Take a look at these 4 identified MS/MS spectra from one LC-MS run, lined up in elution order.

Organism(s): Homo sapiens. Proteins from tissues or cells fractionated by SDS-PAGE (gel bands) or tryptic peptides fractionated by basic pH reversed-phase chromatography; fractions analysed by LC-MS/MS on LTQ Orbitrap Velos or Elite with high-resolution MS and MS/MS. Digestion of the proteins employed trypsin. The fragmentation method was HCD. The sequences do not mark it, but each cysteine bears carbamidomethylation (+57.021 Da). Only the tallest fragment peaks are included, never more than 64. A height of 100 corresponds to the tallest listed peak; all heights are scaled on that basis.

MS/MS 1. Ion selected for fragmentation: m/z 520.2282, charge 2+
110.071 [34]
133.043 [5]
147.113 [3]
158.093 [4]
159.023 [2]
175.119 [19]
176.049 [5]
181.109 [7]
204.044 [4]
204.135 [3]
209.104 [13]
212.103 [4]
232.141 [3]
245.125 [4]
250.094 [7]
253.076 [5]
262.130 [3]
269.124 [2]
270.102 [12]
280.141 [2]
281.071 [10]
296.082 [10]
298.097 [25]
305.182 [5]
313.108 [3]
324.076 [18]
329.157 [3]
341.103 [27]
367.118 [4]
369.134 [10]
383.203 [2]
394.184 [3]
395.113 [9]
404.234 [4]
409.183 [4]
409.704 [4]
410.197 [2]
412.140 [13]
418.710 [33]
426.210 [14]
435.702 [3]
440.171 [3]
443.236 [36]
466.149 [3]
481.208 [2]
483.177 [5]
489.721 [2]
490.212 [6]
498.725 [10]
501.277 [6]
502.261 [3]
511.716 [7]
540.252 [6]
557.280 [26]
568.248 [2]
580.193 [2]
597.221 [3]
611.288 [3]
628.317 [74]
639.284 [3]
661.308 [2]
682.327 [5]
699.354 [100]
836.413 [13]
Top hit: [Carbamyl]-CHAANPNGR - 0.99
Calculated monoisotopic mass: 1038.4414 Da; Explained intensity: 72%; Source protein: Fibrinogen beta chain (FGB, P02675); Protein's organism: Homo sapiens
Peak labels:
mz,ion
110.07,imm. H
133.04,imm. C(cam)
158.09,y1-NH3
175.12,y1
176.05,a1
181.11,HA-CO internal
204.04,b1
209.10,HA internal
212.10,NP internal
232.14,y2
269.12,PNG internal
280.14,HAA internal
313.11,a2
329.16,y3-NH3
341.10,b2
394.18,HAAN internal
410.20,y8-NH3++
412.14,b3
418.71,y8++
426.21,y4-NH3
443.24,y4
483.18,b4
511.72,p-NH3++
540.25,y5-NH3
557.28,y5
580.19,b5-NH3
597.22,b5
611.29,y6-NH3
628.32,y6
682.33,y7-NH3
699.35,y7
836.41,y8

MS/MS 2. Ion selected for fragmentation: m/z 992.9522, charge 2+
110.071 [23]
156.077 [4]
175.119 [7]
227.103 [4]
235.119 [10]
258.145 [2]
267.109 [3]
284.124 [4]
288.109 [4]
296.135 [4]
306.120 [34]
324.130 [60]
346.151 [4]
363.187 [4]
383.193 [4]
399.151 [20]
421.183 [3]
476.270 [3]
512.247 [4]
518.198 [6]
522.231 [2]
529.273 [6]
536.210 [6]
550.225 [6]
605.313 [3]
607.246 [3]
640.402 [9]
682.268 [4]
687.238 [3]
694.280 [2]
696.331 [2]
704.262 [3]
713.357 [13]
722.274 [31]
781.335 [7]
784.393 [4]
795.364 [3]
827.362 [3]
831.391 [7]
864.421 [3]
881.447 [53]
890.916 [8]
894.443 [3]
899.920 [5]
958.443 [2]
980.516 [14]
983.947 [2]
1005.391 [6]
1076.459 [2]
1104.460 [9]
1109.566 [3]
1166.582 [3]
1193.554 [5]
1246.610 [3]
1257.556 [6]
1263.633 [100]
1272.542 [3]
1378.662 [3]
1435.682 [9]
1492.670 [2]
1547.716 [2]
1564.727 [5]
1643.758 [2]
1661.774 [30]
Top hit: GEHPEGDPGEVPAPSPQER - 0.99
Calculated monoisotopic mass: 1983.8922 Da; Explained intensity: 86%; Source protein: Transforming acidic coiled-coil-containing protein 2 (TACC2, O95359); Protein's organism: Homo sapiens
Peak labels:
mz,ion
110.07,imm. H
175.12,y1
227.10,PE internal
235.12,HP internal
267.11,EH internal
284.12,PEG internal
296.14,a3
306.12,b3-H2O
324.13,b3
383.19,PGEV internal
399.15,PEGD internal
421.18,b4
512.25,y4-NH3
522.23,a5
529.27,y4
550.23,b5
607.25,b6
694.28,a7
696.33,y6-NH3
704.26,b7-H2O
713.36,y6
722.27,b7
784.39,y7
831.39,y16++
864.42,y8-NH3
881.45,y8
890.92,y17-H2O++
899.92,y17++
980.52,y9
983.95,p-H2O++
1005.39,b10
1076.46,a11
1104.46,b11
1109.57,y10
1166.58,y11
1246.61,y12-NH3
1263.63,y12
1272.54,b13
1378.66,y13
1435.68,y14
1564.73,y15
1643.76,y16-H2O
1661.77,y16

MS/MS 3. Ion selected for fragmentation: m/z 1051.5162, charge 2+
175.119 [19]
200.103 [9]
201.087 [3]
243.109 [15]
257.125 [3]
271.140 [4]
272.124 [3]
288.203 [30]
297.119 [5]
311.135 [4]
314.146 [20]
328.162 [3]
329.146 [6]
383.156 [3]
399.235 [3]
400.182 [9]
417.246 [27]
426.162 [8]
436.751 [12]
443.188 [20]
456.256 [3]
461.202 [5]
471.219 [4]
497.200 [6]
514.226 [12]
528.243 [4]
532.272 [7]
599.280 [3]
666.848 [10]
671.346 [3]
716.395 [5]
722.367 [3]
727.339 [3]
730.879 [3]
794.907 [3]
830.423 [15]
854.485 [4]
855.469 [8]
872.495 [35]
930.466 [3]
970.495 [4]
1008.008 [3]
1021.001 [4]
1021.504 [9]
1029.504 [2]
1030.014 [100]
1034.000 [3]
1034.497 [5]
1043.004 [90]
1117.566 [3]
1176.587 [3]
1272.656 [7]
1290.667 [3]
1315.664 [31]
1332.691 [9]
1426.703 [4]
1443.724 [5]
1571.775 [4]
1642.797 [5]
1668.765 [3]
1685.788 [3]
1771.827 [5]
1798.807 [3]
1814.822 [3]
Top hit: [Carbamyl]-AQAEAQQPTFDALRDELR - 0.99
Calculated monoisotopic mass: 2101.0188 Da; Explained intensity: 70%; Source protein: Plectin (PLEC, Q15149); Protein's organism: Homo sapiens
Peak labels:
mz,ion
175.12,y1
200.10,QA internal
201.09,AE internal
243.11,b2
257.13,QQ internal
272.12,AEA internal
288.20,y2
297.12,b3-NH3
311.14,QAE-H2O internal
314.15,b3
328.16,AQQ internal
329.15,QAE internal
399.24,y3-H2O
400.18,QAEA internal
417.25,y3
426.16,b4-NH3
443.19,b4
456.26,DALR internal
461.20,PTFD internal
497.20,b5-NH3
514.23,b5
532.27,y4
666.85,y11++
671.35,y5-NH3
722.37,y12-NH3++
730.88,y12++
794.91,y13++
830.42,y14++
854.49,y7-H2O
855.47,y7-NH3
872.50,y7
930.47,y16++
970.50,y8-NH3
1043.00,p-NH3++
1117.57,y9-NH3
1315.66,y11-NH3
1332.69,y11
1443.72,y12-NH3
1571.78,y13-NH3
1668.77,b15-NH3
1685.79,b15
1814.82,b16

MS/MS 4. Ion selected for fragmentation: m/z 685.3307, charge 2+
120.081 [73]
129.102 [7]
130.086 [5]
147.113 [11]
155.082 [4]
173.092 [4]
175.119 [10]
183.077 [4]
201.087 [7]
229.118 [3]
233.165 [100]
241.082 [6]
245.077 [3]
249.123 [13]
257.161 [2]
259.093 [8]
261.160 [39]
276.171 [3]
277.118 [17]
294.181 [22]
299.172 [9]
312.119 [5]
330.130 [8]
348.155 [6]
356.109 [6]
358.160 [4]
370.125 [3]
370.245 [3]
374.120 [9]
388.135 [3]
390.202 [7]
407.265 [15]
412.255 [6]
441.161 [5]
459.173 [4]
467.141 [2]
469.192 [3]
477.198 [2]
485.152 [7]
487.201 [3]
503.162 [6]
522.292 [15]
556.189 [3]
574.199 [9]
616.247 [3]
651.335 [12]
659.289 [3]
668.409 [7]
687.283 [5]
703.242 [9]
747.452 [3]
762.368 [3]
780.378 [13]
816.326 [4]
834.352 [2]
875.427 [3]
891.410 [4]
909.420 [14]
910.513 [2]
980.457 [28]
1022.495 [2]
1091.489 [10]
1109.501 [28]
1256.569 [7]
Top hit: LFEAEEQ[Deamidated]DLFK - 0.99
Calculated monoisotopic mass: 1368.6449 Da; Explained intensity: 84%; Source protein: EH domain-containing protein 1 (EHD1, Q9H4M9); Protein's organism: Homo sapiens
Peak labels:
mz,ion
120.08,imm. F
129.10,y1-H2O
130.09,y1-NH3
147.11,y1
173.09,EA-CO internal
183.08,EA-H2O internal
201.09,EA internal
229.12,DL internal
233.17,a2
241.08,EE-H2O internal
245.08,Q[Deamidated]D internal
249.12,FE-CO internal
259.09,EE internal
261.16,b2
276.17,y2-H2O
277.12,FE internal
294.18,y2
312.12,EAE-H2O internal
330.13,EAE internal
348.16,FEA internal
356.11,EQ[Deamidated]D-H2O internal
358.16,Q[Deamidated]DL internal
370.13,EEQ[Deamidated]-H2O internal
374.12,EQ[Deamidated]D internal
388.14,EEQ[Deamidated] internal
390.20,b3
407.27,y3
459.17,EAEE internal
477.20,FEAE internal
487.20,EQ[Deamidated]DL internal
503.16,EEQ[Deamidated]D internal
522.29,y4
651.34,y5
762.37,y6-H2O
780.38,y6
891.41,y7-H2O
909.42,y7
980.46,y8
1091.49,y9-H2O
1109.50,y9
1256.57,y10